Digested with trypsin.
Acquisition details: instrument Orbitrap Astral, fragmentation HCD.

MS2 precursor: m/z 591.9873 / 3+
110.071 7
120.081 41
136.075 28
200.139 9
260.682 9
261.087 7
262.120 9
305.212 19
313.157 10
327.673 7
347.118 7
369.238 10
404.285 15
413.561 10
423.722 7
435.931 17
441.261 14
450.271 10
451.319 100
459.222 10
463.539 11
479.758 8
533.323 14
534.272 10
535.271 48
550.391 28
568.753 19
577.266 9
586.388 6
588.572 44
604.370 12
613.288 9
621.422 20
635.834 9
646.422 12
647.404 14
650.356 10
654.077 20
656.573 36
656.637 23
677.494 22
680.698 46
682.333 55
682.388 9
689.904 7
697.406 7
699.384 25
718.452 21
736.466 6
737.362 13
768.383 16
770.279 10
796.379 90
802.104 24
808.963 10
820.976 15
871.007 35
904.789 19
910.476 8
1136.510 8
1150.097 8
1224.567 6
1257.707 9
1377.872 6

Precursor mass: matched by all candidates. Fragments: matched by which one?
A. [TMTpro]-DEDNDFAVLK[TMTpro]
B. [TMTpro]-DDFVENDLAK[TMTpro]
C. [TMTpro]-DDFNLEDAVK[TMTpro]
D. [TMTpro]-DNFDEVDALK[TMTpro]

Candidate C.

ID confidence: very high, 99%
Annotated peaks: 451.319 [y1] | 796.379 [b4] | 682.333 [b3] | 535.271 [b2] | 120.081 [F immonium] | 550.391 [y2] | 718.452 [y4-H2O] | 621.422 [y3] | 305.212 [intact tag] | 768.383 [a4] | 1136.510 [b7-NH3] | 736.466 [y4] | 1224.567 [b8]